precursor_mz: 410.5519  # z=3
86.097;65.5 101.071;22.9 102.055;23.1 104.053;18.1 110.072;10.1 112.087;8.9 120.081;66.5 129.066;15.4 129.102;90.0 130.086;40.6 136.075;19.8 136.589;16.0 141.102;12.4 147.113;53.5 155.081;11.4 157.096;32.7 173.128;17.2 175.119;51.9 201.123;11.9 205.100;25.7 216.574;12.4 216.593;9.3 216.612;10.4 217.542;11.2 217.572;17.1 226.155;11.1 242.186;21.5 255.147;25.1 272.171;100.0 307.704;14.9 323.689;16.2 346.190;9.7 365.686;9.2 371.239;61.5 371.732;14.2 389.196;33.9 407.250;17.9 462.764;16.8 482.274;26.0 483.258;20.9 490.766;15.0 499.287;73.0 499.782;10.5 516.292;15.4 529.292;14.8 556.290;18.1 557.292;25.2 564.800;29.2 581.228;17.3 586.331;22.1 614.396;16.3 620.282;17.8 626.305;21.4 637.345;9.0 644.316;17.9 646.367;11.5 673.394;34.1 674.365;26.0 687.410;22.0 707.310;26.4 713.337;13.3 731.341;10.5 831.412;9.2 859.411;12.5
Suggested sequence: TMRPASSQVPR (confidence 99%)
PTMs: none
Calculated mass: 1228.6346 Da
Precursor error: -0.6 ppm
Share of listed intensity explained: 43%
Backbone bonds with an ion: 9 of 10
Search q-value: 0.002
From protein: Polyadenylate-binding protein 1 (Pabpc1, P29341)
Organism: Mus musculus
Observed mass: 1228.634 Da
Specificity: one end was not made by the enzyme
Residues the ladder does not order: P4-A5
Marked peaks: 101.071 [imm(Q)], 104.053 [imm(M)], 112.087 [imm(R-NH3)], 136.589 [y2++], 175.119 [y1], 205.100 [a2], 255.147 [y2-NH3], 272.171 [y2], 371.239 [y3], 389.196 [b3], 482.274 [y4-NH3], 490.766 [y9-NH3++], 499.287 [y9++], 529.292 [a5], 556.290 [y10-NH3++], 557.292 [b5], 564.800 [y10++], 586.331 [y5], 626.305 [b6-H2O], 644.316 [b6], 713.337 [b7-H2O], 731.341 [b7], 831.412 [a8], 859.411 [b8]

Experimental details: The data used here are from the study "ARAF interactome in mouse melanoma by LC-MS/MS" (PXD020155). Origin (species): Mus musculus. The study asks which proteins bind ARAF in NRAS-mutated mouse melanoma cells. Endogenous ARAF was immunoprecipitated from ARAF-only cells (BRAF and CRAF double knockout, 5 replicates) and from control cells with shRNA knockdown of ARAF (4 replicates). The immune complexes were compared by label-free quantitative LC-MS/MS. Sample conditions: strain: NRAS-mutated mouse melanoma cells; material: cultured melanoma cells; medium: HAM F-12 with 10% fetal bovine serum; extract: anti-ARAF immunoprecipitation, on-bead tryptic digest. The digestion used trypsin. Instrument = Q Exactive HF-X; fragmentation = HCD.